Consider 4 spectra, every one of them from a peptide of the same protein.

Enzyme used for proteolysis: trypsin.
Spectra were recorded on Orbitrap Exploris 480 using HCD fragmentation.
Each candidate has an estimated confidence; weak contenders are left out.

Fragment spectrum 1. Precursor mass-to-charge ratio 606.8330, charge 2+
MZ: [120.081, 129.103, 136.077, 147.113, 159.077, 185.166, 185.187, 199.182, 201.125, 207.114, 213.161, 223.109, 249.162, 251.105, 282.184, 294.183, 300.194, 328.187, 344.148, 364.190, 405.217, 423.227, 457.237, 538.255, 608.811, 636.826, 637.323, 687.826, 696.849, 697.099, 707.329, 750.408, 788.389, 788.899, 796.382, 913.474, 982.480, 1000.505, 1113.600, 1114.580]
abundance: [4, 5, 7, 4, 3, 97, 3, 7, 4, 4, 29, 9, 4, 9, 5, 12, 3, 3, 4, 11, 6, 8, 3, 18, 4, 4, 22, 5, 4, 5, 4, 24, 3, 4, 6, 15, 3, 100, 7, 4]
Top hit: VISYLVDEFK (confident, 99%)
Fragment ions: 1000.505 -> y(8) | 185.166 -> a(2) | 213.161 -> b(2) | 750.408 -> y(6) | 637.323 -> y(5) | 538.255 -> y(4) | 913.474 -> y(7) | 294.183 -> y(2) | 364.190 -> internal ISY | 251.105 -> internal SY | 223.109 -> internal SY-CO | 423.227 -> y(3) | 136.077 -> imm. Y | 1113.600 -> y(9) | 405.217 -> y(3)-H2O | 129.103 -> y(1)-H2O | 282.184 -> b(3)-H2O | 201.125 -> internal IS | 147.113 -> y(1) | 120.081 -> imm. F | 344.148 -> internal VDE | 300.194 -> b(3) | 328.187 -> internal LVD | 457.237 -> y(7)^2+

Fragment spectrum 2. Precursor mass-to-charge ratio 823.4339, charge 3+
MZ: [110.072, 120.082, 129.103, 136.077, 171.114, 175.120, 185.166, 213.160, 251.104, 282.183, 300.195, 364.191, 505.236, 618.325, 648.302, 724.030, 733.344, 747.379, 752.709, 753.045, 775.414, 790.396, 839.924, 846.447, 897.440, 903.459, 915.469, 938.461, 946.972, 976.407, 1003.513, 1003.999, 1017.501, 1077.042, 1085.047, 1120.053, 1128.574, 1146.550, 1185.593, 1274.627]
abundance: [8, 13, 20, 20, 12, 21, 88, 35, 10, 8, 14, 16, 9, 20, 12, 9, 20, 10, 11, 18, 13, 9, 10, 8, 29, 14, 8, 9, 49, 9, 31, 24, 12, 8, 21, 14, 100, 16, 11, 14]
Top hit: VISYLVDEFKKENGIDLSQDR (confident, 99%)
Fragment ions: 1128.574 -> y(19)^2+ | 185.166 -> a(2) | 946.972 -> y(16)^2+ | 213.160 -> b(2) | 1003.513 -> y(17)^2+ | 897.440 -> y(15)^2+ | 175.120 -> y(1) | 1085.047 -> y(18)^2+ | 136.077 -> imm. Y | 733.344 -> y(6) | 618.325 -> y(5) | 753.045 -> y(19)^3+ iso1 | 1146.550 -> y(10) | 300.195 -> b(3) | 1120.053 -> y(19)-NH3^2+ | 1274.627 -> y(11) | 903.459 -> y(8) | 775.414 -> y(13)^2+ | 120.082 -> imm. F | 171.114 -> internal GI | 1017.501 -> y(9) | 752.709 -> y(19)^3+ | 251.104 -> internal SY | 839.924 -> y(14)^2+ | 505.236 -> y(4) | 938.461 -> y(16)-NH3^2+ | 846.447 -> y(7) | 282.183 -> b(3)-H2O

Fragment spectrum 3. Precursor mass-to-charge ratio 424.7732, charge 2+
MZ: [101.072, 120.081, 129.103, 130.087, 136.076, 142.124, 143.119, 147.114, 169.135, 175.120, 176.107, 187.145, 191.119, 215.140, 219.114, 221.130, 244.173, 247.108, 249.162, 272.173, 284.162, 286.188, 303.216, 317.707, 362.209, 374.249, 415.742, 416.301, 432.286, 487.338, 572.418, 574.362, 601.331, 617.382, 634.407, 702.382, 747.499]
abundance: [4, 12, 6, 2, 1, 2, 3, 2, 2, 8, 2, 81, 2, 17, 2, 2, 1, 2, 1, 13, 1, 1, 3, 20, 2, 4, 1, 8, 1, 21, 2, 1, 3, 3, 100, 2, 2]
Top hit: TIFAIKR (confident, 99%)
Fragment ions: 634.407 -> y(5) | 187.145 -> a(2) | 487.338 -> y(4) | 317.707 -> y(5)^2+ | 215.140 -> b(2) | 120.081 -> imm. F | 175.120 -> y(1) | 416.301 -> y(3) | 374.249 -> y(6)^2+ | 617.382 -> y(5)-NH3 | 303.216 -> y(2) | 219.114 -> internal FA | 747.499 -> y(6) | 362.209 -> b(3) | 191.119 -> internal FA-CO | 286.188 -> y(2)-NH3 | 244.173 -> y(4)^2+

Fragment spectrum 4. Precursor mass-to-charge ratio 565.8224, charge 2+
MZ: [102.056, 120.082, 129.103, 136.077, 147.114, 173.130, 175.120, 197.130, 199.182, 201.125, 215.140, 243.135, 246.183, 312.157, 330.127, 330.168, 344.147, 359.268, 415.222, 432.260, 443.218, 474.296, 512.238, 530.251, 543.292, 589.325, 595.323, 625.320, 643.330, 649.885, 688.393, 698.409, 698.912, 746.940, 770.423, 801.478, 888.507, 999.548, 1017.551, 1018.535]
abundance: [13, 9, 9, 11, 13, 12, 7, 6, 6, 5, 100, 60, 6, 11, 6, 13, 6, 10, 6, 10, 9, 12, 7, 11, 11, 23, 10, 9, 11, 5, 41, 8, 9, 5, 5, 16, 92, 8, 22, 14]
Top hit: LESLVDDLVK (confident, 99%)
Fragment ions: 215.140 -> a(2) | 888.507 -> y(8) | 243.135 -> b(2) | 688.393 -> y(6) | 589.325 -> y(5) | 1017.551 -> y(9) | 801.478 -> y(7) | 147.114 -> y(1) | 330.168 -> b(3) | 102.056 -> imm. E | 173.130 -> internal SL-CO | 474.296 -> y(4) | 312.157 -> b(3)-H2O | 359.268 -> y(3) | 443.218 -> internal LVDD | 129.103 -> y(1)-H2O | 999.548 -> y(9)-H2O | 344.147 -> internal DDL | 415.222 -> internal SLVD | 246.183 -> y(2) | 201.125 -> internal SL

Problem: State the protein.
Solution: Chaperone protein DnaK (dnaK, A0A4P6HJ80, Solidesulfovibrio carbinolicus).

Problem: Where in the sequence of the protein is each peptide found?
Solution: TIFAIKR (63-69), VISYLVDEFK (229-238), VISYLVDEFKKENGIDLSQDR (229-249), LESLVDDLVK (298-307).

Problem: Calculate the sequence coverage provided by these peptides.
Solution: The peptides include 38 of the 637 residues of the protein (6%).